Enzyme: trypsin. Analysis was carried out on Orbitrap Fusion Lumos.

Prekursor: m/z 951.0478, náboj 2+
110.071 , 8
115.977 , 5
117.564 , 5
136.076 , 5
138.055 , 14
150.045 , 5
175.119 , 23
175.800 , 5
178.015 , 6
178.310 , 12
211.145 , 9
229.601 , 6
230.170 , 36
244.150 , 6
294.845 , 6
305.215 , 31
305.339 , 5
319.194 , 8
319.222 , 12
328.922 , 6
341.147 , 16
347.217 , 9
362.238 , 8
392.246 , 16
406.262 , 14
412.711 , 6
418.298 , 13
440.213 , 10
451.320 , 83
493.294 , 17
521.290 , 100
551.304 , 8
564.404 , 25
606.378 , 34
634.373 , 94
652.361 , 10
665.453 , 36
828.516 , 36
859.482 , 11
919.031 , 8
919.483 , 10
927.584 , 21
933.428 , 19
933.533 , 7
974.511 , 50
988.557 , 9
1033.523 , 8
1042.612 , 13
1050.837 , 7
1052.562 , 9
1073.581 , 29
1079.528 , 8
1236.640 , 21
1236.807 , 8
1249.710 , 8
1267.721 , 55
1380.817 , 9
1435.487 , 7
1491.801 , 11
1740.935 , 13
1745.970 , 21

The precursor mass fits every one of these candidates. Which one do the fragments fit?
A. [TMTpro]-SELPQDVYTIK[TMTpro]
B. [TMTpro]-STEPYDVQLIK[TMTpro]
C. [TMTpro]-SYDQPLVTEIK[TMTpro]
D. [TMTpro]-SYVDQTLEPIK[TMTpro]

[TMTpro]-SELPQDVYTIK[TMTpro] (A).

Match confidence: 99%
Assignments:
y1: 451.320
y2: 564.404
y3: 665.453
y4: 828.516
y5: 927.584
y6: 1042.612
y8: 1267.721
y9: 1380.817
b1: 392.246
b2: 521.290
b3: 634.373
b5: 859.482
b6: 974.511
b7: 1073.581
b8: 1236.640
y8-H2O: 1249.710
a2: 493.294
a3: 606.378
int(LP): 211.145
int(PQD): 341.147
int(PQDV): 440.213
immonium Y: 136.076
cleaved tag: 305.215